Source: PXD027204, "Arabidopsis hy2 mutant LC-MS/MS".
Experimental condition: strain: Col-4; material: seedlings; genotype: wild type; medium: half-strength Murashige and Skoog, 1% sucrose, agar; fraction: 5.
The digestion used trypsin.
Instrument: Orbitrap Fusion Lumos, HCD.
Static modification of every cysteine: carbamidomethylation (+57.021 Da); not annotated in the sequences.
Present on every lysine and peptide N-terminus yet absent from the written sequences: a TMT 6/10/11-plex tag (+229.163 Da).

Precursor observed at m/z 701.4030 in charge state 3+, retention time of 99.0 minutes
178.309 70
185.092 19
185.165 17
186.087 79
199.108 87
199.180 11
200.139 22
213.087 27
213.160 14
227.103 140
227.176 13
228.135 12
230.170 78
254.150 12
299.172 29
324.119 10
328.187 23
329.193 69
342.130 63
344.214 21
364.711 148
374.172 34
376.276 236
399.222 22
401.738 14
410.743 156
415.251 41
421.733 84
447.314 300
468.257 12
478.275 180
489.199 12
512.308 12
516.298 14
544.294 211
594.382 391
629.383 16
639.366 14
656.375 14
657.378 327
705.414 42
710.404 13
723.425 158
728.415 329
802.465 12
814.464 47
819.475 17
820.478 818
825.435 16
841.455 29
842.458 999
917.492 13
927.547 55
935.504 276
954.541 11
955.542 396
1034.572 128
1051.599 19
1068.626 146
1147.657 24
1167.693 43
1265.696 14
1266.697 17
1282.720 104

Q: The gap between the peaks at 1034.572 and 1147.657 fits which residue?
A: Observed 113.085, residue mass 113.084, matched to leucine or isoleucine (L/I).

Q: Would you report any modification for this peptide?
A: No reportable modification.

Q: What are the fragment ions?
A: 376.28 [y1] | 447.31 [y2] | 594.38 [y3] | 723.43 [y4] | 820.48 [y5] | 410.74 [y5++] | 935.50 [y6] | 468.26 [y6++] | 1034.57 [y7] | 1147.66 [y8] | 344.21 [b1] | 415.25 [b2] | 544.29 [b3] | 657.38 [b4] | 728.42 [b5] | 842.46 [b6] | 955.54 [b7] | 1068.63 [b8] | 1167.69 [b9] | 1282.72 [b10] | 705.41 [y4-H2O] | 802.47 [y5-H2O] | 401.74 [y5-H2O++] | 917.49 [y6-H2O] | 639.37 [b4-H2O] | 710.40 [b5-H2O] | 825.44 [b6-NH3] | 1051.60 [b8-NH3] | 1265.70 [b10-NH3] | 516.30 [a3] | 629.38 [a4] | 814.46 [a6] | 927.55 [a7] | 185.09 [int. DP-CO] | 185.17 [int. LV-CO] | 186.09 [int. AN] | 199.11 [int. PE-CO] | 199.18 [int. LL-CO] | 200.14 [int. NL-CO] | 213.09 [int. DP] | 213.16 [int. LV] | 227.10 [int. PE] | 227.18 [int. LL] | 228.14 [int. NL] | 299.17 [int. LAN] | 324.12 [int. DPE-H2O] | 328.19 [int. LVD] | 342.13 [int. DPE] | 374.17 [int. PEF] | 489.20 [int. DPEF] | 230.17 [whole tag] | 1266.70 [b10-NH3 isotope]

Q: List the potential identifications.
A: NAELANLLVDPEFAK
Assignment confidence: almost certain
Other contenders: -

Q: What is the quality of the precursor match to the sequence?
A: Theoretical m/z = 701.4014, thus error = +2.2 ppm.